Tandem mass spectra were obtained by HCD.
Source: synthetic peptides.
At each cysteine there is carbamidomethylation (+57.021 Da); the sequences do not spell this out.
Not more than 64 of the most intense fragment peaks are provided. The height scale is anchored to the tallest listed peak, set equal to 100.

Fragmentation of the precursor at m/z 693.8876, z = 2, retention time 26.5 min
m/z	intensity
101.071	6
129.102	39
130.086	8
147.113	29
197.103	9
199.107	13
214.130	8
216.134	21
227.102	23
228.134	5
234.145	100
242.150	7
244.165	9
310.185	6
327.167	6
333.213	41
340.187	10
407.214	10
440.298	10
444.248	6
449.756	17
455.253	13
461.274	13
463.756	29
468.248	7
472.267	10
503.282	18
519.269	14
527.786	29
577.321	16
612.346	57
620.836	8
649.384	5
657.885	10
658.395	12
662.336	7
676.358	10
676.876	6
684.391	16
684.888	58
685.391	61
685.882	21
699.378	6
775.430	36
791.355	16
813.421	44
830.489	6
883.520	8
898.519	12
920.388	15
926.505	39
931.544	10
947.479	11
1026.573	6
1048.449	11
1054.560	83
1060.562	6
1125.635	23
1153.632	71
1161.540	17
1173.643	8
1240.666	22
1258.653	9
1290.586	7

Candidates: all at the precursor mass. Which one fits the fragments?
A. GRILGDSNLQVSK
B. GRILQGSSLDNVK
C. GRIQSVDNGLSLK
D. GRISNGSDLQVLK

A - GRILGDSNLQVSK. The b and y ion matches total 22 for A, 8 for B, 6 for C and 6 for D.

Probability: 99%
Fragment annotation:
  101.071 imm. Q
  129.102 y1-H2O
  130.086 y1-NH3
  147.113 y1
  197.103 b2-NH3
  214.130 b2
  216.134 y2-H2O
  228.134 int(NL)
  234.145 y2
  242.150 int(LQ)
  310.185 b3-NH3
  333.213 y3
  407.214 b8++
  440.298 b4
  444.248 y4-NH3
  461.274 y4
  463.756 b9++
  519.269 b10-NH3++
  527.786 b10++
  577.321 b11++
  612.346 b6
  620.836 b12++
  684.888 parent-H2O++
  685.391 parent-H2O++ M+1
  699.378 b7
  775.430 y7
  813.421 b8
  926.505 b9
  947.479 y9
  1026.573 a10
  1054.560 b10
  1060.562 y10
  1125.635 a11
  1153.632 b11
  1173.643 y11
  1240.666 b12
Looks chimeric with: APASKTLTLPTSAK, charge 2, m/z 693.40; its peaks: b4 327.167, y5 503.282, b9 883.520, y9 931.544